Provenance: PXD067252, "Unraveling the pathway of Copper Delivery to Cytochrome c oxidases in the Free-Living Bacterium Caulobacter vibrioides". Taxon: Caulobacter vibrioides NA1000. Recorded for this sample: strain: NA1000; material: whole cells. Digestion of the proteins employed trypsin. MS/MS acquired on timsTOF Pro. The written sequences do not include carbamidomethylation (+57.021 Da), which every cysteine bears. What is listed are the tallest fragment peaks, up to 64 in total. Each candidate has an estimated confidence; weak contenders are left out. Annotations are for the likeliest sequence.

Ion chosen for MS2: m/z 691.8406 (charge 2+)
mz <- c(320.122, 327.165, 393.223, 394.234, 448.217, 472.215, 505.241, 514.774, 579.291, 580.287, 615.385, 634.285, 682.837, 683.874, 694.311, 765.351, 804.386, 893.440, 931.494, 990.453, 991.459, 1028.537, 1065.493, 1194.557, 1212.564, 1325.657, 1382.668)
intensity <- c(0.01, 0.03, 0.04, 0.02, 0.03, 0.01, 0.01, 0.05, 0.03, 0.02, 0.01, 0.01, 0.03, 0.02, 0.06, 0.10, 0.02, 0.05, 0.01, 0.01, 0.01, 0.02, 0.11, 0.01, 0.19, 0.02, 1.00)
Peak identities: [(393.223, "y3+"), (579.291, "y5+"), (694.311, "y6+"), (765.351, "y7+"), (893.440, "y8+"), (1065.493, "y10+"), (1212.564, "y11+"), (1325.657, "y12+"), (804.386, "b8+"), (990.453, "b10+"), (991.459, "y9-NH3+"), (1194.557, "y11-H2O+"), (472.215, "b5-H2O+"), (682.837, "p-H2O++"), (1382.668, "p+"), (320.122, "internal FGD"), (448.217, "internal FGDK")]
What it could be: {"GLFGDKADADAFR": "99%"}
Modified residues: none; Elemental formula: C61H91N17O20; Monoisotopic mass: 1381.6626 Da; Explained intensity: 89%; Bond coverage: 8 of 12; Protein: Vitamin B12-dependent ribonucleotide reductase (CCNA_01966, A0A0H3C970); Organism: Caulobacter vibrioides; Observed mass: 1381.667 Da; Residues whose order the peaks leave open: G4-D5, A9-D10, A11-R13